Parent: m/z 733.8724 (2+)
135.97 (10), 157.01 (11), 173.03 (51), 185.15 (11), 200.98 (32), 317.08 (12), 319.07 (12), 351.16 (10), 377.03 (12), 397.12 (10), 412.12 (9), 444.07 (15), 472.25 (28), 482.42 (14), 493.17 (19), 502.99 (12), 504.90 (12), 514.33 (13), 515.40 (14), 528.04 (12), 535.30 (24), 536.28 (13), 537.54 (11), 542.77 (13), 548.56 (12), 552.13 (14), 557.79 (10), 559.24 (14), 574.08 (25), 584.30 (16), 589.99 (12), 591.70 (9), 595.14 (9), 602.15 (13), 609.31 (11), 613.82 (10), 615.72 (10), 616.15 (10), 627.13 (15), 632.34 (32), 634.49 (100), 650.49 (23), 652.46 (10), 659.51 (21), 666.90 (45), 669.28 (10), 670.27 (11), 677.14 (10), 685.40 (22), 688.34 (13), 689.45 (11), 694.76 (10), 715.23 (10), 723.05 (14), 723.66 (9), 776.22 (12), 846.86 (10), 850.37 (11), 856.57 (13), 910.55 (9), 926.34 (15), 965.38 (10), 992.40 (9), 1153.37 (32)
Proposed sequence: SIITSDYQSPDLK
Chance of being right: 0.99
Close rivals: none
Modified residues: none; Bonds covered: 6 of 12; Neutral mass: 1465.730 Da; Order taken from the database: S1-I2, T4-S5, Y7-Q8, P10-K13
Identified fragments:
135.97,imm(Y)
173.03,a2
200.98,b2
397.12,b4-H2O
472.25,y4
559.24,y5
669.28,y6-H2O
670.27,y6-NH3
850.37,y7
965.38,y8
1153.37,y10

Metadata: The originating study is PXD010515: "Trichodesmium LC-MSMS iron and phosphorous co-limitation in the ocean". The biological material was derived from Trichodesmium erythraeum IMS101. Sample details: strain: IMS101. Proteins were digested with trypsin. Measured on Orbitrap Fusion. Expect fragment mass errors of up to 0.5 m/z.